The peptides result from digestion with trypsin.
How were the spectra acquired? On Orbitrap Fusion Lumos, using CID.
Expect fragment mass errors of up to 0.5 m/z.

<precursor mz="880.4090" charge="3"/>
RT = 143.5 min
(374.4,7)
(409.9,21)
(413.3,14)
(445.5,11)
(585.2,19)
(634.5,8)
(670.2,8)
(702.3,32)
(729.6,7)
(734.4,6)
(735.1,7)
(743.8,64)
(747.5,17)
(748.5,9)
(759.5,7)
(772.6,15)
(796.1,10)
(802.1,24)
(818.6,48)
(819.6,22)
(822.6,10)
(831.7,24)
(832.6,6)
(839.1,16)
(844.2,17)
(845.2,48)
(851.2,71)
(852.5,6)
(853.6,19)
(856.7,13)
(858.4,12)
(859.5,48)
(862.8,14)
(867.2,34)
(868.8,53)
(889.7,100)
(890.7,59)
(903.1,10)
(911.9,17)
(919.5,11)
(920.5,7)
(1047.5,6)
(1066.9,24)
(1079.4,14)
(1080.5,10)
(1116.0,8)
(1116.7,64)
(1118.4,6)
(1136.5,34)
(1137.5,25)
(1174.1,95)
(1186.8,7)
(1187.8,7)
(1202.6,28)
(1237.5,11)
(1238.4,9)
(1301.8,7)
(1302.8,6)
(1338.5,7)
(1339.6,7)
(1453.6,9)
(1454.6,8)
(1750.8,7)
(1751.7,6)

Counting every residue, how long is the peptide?
It has 23 residues.

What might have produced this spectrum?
{"[TMT6plex]-VFTGLAAPSLDTTGC[Carbamidomethyl]C[Carbamidomethyl]NHVDGM[Oxidation]A": "almost certain, 99%"}

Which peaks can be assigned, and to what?
b5++ (374.4); b6++ (409.9); b7++ (445.5); b4 (634.5); y12++ (670.2); b12++ (702.3); b5-H2O (729.6); b13-H2O++ (743.8); b5 (747.5); b5 13C (748.5); y7 (759.5); b6 (818.6); b6 13C (819.6); b7 (889.7); b7 13C (890.7); y8 (919.5); y8 13C (920.5); b18++ (1066.9); y9 (1079.4); y9 13C (1080.5); b19++ (1116.0); y10-H2O (1118.4); y10 (1136.5); y10 13C (1137.5); b10 (1186.8); b21++ (1202.6); y11 (1237.5); y11 13C (1238.4); b11 (1301.8); b11 13C (1302.8); y12 (1338.5); y12 13C (1339.6); y13 (1453.6); y13 13C (1454.6); y16 (1750.8); y16 13C (1751.7)

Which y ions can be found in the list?
y7, y8, y9, y10, y11, y12, y13 and y16.

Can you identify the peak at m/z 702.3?
That peak, m/z 702.3, is b12++: the first 12 residues (VFTGLAAPSLDT), charge 2+.